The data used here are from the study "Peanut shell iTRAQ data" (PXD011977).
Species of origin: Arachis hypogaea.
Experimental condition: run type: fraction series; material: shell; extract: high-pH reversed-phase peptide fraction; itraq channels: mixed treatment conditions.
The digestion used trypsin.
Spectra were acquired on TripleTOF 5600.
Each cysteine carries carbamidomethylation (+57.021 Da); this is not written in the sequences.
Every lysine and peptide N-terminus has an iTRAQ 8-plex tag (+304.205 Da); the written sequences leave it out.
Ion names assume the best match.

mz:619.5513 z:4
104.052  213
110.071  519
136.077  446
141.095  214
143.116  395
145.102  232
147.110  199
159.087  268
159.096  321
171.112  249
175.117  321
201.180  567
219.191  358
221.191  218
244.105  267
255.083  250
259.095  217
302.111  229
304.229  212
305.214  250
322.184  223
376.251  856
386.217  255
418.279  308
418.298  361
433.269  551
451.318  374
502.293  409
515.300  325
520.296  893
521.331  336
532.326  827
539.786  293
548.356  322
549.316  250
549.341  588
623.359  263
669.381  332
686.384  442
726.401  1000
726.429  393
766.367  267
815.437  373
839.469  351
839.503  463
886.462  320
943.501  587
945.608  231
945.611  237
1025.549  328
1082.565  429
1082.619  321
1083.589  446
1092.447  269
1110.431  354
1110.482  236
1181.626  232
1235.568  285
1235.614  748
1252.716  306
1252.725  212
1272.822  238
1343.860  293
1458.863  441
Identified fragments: y1 +R (175.117); y2 +F (322.184); y4 +PI (532.326); y5 +H (669.381); y6 +G (726.401); y7 +L (839.503); y8 +W (1025.549); y9 +G (1082.565); y10 +V (1181.626); y11 +A (1252.716); b1 +A (376.251); b2 +G (433.269); b3 +S (520.296); b5 +MD (766.367); b9 (1110.482); y4-NH3 (515.300); y11-NH3 (1235.614); b3-H2O (502.293); b9-H2O (1092.447); Imm-M (104.052); Imm-H (110.071); tag ion (305.214)
Putative peptide: AGSMDN[+0.9840]GDGIAVGWLGHPIFR
P(correct): 0.85
Alternative assignments: AGSMDNGDGIAVGWLGHPIFR at M+1 (confidence 0.05)
Deamidation and a 13C precursor both add about 1 Da.
PTMs: deamidation on N6
Elemental formula: C103[13C]7H167N30[15N]O32S
Matched intensity: 43%
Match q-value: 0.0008
Neutral mass: 2474.176 Da
Stretches of unproven order: M4-D5, N6-G9, P18-I19